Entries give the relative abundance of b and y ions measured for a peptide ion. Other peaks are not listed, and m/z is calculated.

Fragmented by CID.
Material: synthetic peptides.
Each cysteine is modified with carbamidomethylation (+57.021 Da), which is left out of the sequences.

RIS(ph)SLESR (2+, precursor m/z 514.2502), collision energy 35
175.119 40 y1
262.151 999 y2
262.615 90 b4 2+
270.192 90 b2
296.158 20 y5 2+
391.194 70 y3
427.194 20 b7 2+
436.200 10 y7 2+
437.191 10 b3
504.278 120 y4
591.310 350 y5
637.307 40 b5
758.308 130 y6
766.349 500 b6
853.382 20 b7
871.392 20 y7

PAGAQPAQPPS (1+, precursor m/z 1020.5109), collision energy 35
297.156 10 b4
300.155 30 y3
425.214 80 b5
522.267 20 b6
593.304 70 b7
596.304 230 y6
721.363 999 b8
724.362 10 y7
818.416 90 b9
915.468 70 b10

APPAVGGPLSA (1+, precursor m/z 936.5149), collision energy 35
266.150 40 b3
337.187 150 b4
387.224 40 y4
436.255 320 b5
444.245 40 y5
493.277 140 b6
501.267 110 y6
550.298 430 b7
600.335 230 y7
647.351 30 b8
671.372 20 y8
760.435 729 b9
768.425 999 y9
847.467 849 b10
865.478 450 y10

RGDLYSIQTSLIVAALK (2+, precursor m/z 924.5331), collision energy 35
329.157 160 b3
331.234 90 y3
402.271 220 y4
407.773 10 y8 2+
442.241 70 b4
458.297 30 y9 2+
467.243 70 b8 2+
501.340 200 y5
517.767 130 b9 2+
522.327 20 y10 2+
561.283 100 b10 2+
578.869 30 y11 2+
605.304 170 b5
614.424 100 y6
617.825 240 b11 2+
622.385 30 y12 2+
674.367 999 b12 2+
692.336 160 b6
703.916 50 y13 2+
723.901 789 b13 2+
727.508 80 y7
759.420 440 b14 2+
760.458 90 y14 2+
794.938 150 b15 2+
805.420 470 b7
814.540 90 y8
817.972 50 y15 2+
846.483 130 y16 2+
851.480 80 b16 2+
915.587 799 y9
933.479 230 b8
1034.526 140 b9
1043.646 80 y10
1121.559 150 b10
1156.730 30 y11
1234.643 639 b11
1243.762 70 y12
1347.727 539 b12
1406.825 60 y13
1446.795 400 b13
1517.832 330 b14
1519.909 270 y14
1588.869 420 b15
1634.936 20 y15
1691.958 20 y16
1701.953 260 b16

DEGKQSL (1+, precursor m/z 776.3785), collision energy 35
245.077 30 b2
302.098 40 b3
347.193 70 y3
430.193 280 b4
475.287 70 y4
532.309 340 y5
558.252 999 b5
645.284 460 b6
661.352 539 y6

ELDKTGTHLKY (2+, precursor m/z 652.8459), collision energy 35
243.134 18 b2
310.176 134 y2
322.666 18 b6 2+
331.187 6 y5 2+
358.161 24 b3
373.190 18 b7 2+
410.222 24 y7 2+
423.260 73 y3
441.719 67 b8 2+
474.269 110 y8 2+
486.256 24 b4
498.261 116 b9 2+
531.783 122 y9 2+
560.319 85 y4
562.309 609 b10 2+
587.304 97 b5
588.325 134 y10 2+
644.325 999 b6
661.367 30 y5
718.388 97 y6
745.373 24 b7
819.436 183 y7
882.432 104 b8
947.531 73 y8
995.516 244 b9
1062.558 61 y9
1123.611 12 b10
1175.642 6 y10

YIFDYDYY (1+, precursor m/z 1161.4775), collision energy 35
424.223 30 b3
539.250 120 b4
623.235 30 y4
702.313 220 b5
738.262 20 y5
817.340 430 b6
885.330 120 y6
980.404 999 b7
998.414 10 y7

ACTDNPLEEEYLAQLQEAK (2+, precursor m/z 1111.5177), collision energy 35
347.193 50 y3
448.150 30 b4
475.251 160 y4
562.193 110 b5
588.335 340 y5
659.245 20 b6
716.394 490 y6
772.329 90 b7
787.431 989 y7
830.925 40 y14 2+
887.947 40 y15 2+
900.515 519 y8
901.372 699 b8
945.460 20 y16 2+
995.984 70 y17 2+
1030.415 160 b9
1063.578 460 y9
1075.999 10 y18 2+
1159.457 150 b10
1192.621 330 y10
1321.663 519 y11
1322.521 999 b11
1435.605 220 b12
1450.706 230 y12
1506.642 150 b13
1563.790 30 y13
1634.700 70 b14
1660.843 230 y14
1747.784 40 b15
1774.886 30 y15
1875.843 20 b16

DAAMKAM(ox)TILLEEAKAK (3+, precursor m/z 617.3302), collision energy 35
187.071 97 b2
209.145 64 y4 2+
218.150 64 y2
258.108 193 b3
259.126 32 b5 2+
338.187 64 y6 2+
346.245 64 y3
368.162 32 b7 2+
389.149 97 b4
394.729 193 y7 2+
417.282 193 y4
418.686 64 b8 2+
451.271 226 y8 2+
475.228 161 b9 2+
507.813 64 y9 2+
517.244 97 b5
531.770 193 b10 2+
546.325 451 y5
558.337 161 y10 2+
588.281 226 b6
631.855 32 y11 2+
652.833 97 b12 2+
667.373 290 y12 2+
675.367 870 y6
717.354 193 b13 2+
731.421 387 y13 2+
735.316 226 b7
752.873 97 b14 2+
788.451 999 y7
796.941 354 y14 2+
816.920 64 b15 2+
832.460 838 y15 2+
836.364 290 b8
852.439 322 b16 2+
867.978 64 y16 2+
901.535 774 y8
949.448 322 b9
1014.619 64 y9
1062.532 161 b10

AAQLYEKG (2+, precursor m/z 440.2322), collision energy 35
136.074 20 Imm-Y
143.081 150 b2
204.134 200 y2
248.624 20 y4 2+
271.140 460 b3
333.177 220 y3
369.195 999 y6 2+
384.224 519 b4
402.716 599 b7 2+
404.714 80 y7 2+
496.240 919 y4
547.287 210 b5
609.324 869 y5
676.330 340 b6
737.383 480 y6
804.425 20 b7
808.420 30 y7

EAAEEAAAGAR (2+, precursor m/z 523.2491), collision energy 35
175.119 80 y1
201.087 180 b2
246.156 120 y2
258.648 70 y6 2+
272.124 50 b3
303.178 999 y3
374.215 939 y4
387.691 70 y8 2+
401.167 120 b4
423.209 140 y9 2+
445.252 789 y5
458.728 20 y10 2+
516.289 679 y6
530.209 10 b5
601.246 160 b6
645.331 619 y7
672.284 190 b7
743.321 260 b8
774.374 200 y8
800.342 60 b9
845.411 220 y9
871.379 60 b10